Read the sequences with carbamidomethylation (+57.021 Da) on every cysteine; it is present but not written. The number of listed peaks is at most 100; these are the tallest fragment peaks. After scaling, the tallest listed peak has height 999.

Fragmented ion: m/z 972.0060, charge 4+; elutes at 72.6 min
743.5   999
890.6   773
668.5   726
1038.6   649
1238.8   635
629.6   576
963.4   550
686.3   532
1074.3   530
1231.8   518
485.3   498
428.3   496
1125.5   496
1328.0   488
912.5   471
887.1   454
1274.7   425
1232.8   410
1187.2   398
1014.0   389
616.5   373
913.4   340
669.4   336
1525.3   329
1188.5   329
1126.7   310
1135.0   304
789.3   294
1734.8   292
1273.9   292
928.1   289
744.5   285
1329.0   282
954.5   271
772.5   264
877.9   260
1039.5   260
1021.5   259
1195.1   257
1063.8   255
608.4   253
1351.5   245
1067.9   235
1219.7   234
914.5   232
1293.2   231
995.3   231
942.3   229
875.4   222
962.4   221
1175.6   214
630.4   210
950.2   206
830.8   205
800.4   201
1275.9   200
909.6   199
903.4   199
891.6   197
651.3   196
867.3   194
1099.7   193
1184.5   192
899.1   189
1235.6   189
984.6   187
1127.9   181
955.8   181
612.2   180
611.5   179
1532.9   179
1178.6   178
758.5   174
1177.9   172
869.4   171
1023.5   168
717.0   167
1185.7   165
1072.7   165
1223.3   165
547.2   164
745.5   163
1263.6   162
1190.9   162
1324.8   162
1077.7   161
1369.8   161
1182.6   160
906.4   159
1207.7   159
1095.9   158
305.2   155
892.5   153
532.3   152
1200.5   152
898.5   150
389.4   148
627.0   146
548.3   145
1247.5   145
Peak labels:
y4: 428.3
y5 +G: 485.3
y7 +GS: 629.6
y8 +G: 686.3
y9 +G: 743.5
y10 +F: 890.6
y11 +M: 1021.5
y13 +PI: 1231.8
y13++: 616.5
y19++: 898.5
y24++: 1177.9
y35+++: 1182.6
b13++: 717.0
b18++: 995.3
b22++: 1187.2
b23++ +P: 1235.6
b25++ +LA: 1328.0
y7-H2O: 611.5
y9 13C: 744.5
y10 13C: 891.6
y13 13C: 1232.8
Likeliest peptide: LKVTVNDVAYDVDVDVDKTPN[Deamidated]APLAPIMFGGGSGPALK 0.75; or LKVTVN[Deamidated]DVAYDVDVDVDKTPNAPLAPIMFGGGSGPALK 0.10; or none of these 0.15
The doubt is over which residue is modified.
Protein's organism: Cutibacterium granulosum
Measured neutral mass: 3883.995 Da

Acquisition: The biological material was derived from Cutibacterium granulosum DSM 20700. Proteins were subjected to digestion with trypsin. The spectra come from Orbitrap Fusion Lumos, and fragmentation was by CID. Fragment tolerance: 0.5 m/z.